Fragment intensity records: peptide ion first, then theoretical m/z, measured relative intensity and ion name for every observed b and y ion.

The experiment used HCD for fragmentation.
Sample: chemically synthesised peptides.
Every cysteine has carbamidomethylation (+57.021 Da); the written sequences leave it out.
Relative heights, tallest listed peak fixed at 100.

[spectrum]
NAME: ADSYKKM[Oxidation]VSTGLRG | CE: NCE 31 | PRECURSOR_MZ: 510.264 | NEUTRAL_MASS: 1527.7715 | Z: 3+
MZ, Intensity, ion
671.861, 100, y12++
590.326, 81, y6
503.294, 62, y5
187.071, 47, b2
729.375, 45, y13++
402.246, 32, y4
546.813, 30, y10++
689.394, 28, y7
628.345, 23, y11++
482.766, 17, y9++
836.429, 13, y8
693.357, 11, b6
274.103, 9, b3
420.700, 9, b7++
964.524, 9, y9
470.234, 6, b8++
418.718, 4, y8++
513.750, 4, b9++
295.666, 2, y6++

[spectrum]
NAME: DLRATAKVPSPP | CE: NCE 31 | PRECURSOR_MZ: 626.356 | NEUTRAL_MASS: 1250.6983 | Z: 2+
MZ, Intensity, ion
213.123, 100, y2
568.843, 30, y11++
855.505, 27, b8
1039.589, 18, b10
116.071, 13, y1
397.208, 13, y4
756.436, 12, b7
476.782, 10, b9++
520.298, 9, b10++
300.155, 4, y3
428.256, 4, b8++
229.118, 3, b2

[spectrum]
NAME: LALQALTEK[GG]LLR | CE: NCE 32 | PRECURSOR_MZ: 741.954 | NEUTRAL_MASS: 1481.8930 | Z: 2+
MZ, Intensity, ion
1057.636, 100, y8
873.515, 76, y6
986.599, 73, y7
1185.695, 39, y9
185.128, 30, b2
772.468, 24, y5
497.308, 17, b5
643.425, 17, y4
298.213, 14, b3
649.893, 14, y10++
175.119, 11, y1
426.271, 11, b4
288.203, 10, y2
1298.779, 10, y10
401.287, 9, y3
593.351, 9, y9++
685.412, 6, y11++
610.392, 4, b6
493.803, 2, y7++
529.322, 2, y8++
598.356, 2, b10++
711.440, 2, b7
1195.704, 2, b10
1369.816, 2, y11
437.261, 1, y6++
1308.789, 1, b11

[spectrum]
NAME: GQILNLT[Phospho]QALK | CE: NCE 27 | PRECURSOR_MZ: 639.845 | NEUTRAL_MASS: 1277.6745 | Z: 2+
MZ, Intensity, ion
186.087, 100, b2
980.518, 73, y8
867.434, 60, y7
299.171, 58, b3
1093.602, 36, y9
147.113, 17, y1
640.307, 17, y5
547.305, 13, y9++
412.255, 10, b4
753.391, 10, y6
260.197, 9, y2
459.293, 9, y4
331.234, 8, y3
490.762, 5, y8++
526.298, 4, b5
1019.492, 2, b9
1132.576, 1, b10